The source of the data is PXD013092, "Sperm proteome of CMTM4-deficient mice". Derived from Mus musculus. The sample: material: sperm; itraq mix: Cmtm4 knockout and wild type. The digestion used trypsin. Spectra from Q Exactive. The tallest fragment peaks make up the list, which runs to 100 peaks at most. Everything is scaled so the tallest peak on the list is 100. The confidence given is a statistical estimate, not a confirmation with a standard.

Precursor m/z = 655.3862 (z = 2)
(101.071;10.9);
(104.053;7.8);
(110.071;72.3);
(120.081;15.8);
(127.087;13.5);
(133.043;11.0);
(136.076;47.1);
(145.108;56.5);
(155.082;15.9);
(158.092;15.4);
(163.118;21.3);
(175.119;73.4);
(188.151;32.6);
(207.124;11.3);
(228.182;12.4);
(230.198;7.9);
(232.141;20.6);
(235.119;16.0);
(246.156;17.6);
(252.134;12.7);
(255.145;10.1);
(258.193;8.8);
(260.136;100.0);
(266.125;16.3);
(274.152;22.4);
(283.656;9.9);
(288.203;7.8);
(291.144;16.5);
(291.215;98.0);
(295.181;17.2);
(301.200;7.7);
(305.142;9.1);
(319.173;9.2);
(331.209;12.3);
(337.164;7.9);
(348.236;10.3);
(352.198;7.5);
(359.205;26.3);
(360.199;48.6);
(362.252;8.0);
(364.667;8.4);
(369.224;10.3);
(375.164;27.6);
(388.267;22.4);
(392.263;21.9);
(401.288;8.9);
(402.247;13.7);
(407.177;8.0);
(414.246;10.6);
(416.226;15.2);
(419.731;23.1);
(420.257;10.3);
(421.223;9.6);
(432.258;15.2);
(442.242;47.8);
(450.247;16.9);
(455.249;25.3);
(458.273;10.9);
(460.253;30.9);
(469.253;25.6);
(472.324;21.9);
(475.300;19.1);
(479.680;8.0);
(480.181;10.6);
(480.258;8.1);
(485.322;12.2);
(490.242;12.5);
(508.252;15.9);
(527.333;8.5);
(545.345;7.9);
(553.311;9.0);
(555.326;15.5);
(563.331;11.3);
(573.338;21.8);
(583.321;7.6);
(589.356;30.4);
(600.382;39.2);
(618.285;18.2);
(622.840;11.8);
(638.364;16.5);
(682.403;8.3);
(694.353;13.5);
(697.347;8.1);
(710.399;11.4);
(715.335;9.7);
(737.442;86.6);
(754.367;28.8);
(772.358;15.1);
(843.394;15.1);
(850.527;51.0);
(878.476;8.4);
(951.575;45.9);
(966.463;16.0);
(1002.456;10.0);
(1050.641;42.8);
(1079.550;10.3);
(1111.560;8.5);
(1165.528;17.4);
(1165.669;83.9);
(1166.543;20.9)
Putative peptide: (itraq4)-DVTLHQALLR
Conf.: firm
Elemental formula: C55[13C]3H100N17[15N]O16
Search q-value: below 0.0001
Protein's organism: Mus musculus
Neutral mass: 1308.758 Da
Order not shown by the fragments: none
Fragment annotation: b1 (260.14); y6 (737.44); y1 (175.12); immonium H (110.07); whole tag (145.11); y7 (850.53); b3-H2O (442.24); y8 (951.58); y9 (1050.64); y5 (600.38); b3 (460.25); b2 (359.21); b7(2+) (455.25); b6(2+) (419.73); y4 (472.32); b4 (573.34); a1 (232.14); int. LHQA (450.25); b4-H2O (555.33); y1-NH3 (158.09); a3 (432.26); a2 (331.21); b5 (710.40); immonium Q (101.07); y6(2+) (369.22); y3 (401.29); a5 (682.40); int. TLHQ (480.26); int. HQA (337.16); a4 (545.35); y2 (288.20); int. TLH (352.20)